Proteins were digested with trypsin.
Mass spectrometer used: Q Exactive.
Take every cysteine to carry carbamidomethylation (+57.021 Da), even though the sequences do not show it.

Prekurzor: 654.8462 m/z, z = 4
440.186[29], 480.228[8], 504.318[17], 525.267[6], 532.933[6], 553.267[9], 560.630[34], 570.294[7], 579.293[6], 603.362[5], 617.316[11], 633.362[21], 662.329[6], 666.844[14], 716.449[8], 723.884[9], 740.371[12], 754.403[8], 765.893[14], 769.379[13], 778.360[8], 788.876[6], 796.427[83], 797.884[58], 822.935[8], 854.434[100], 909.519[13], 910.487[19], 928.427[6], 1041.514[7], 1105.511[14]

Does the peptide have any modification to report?
Yes. The peptide carries the following: oxidation on M7.

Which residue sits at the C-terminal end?
Lysine, i.e. K.

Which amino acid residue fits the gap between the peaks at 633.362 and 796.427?
A difference of 163.065 is observed; it matches tyrosine (Y), residue mass 163.063.

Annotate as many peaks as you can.
internal-YEF at 440.186, b(5) at 480.228, y(4) at 504.318, b(10)^2+ at 553.267, b(6) at 579.293, b(11)^2+ at 617.316, y(5) at 633.362, b(7)-CH4SO at 662.329, b(12)^2+ at 666.844, b(13)^2+ at 740.371, b(14)-H2O^2+ at 788.876, y(6) at 796.427, b(14)^2+ at 797.884, b(15)^2+ at 854.434, y(7) at 909.519, b(9)-CH4SO at 928.427, b(10)-CH4SO at 1041.514, b(10) at 1105.511

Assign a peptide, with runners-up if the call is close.
GLDGHVM[+15.9949]EHLKVFDIIYEFIPK
Conf.: 99%

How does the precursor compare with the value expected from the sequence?
The calculated value is m/z 654.8437, and the resulting error is +3.8 ppm.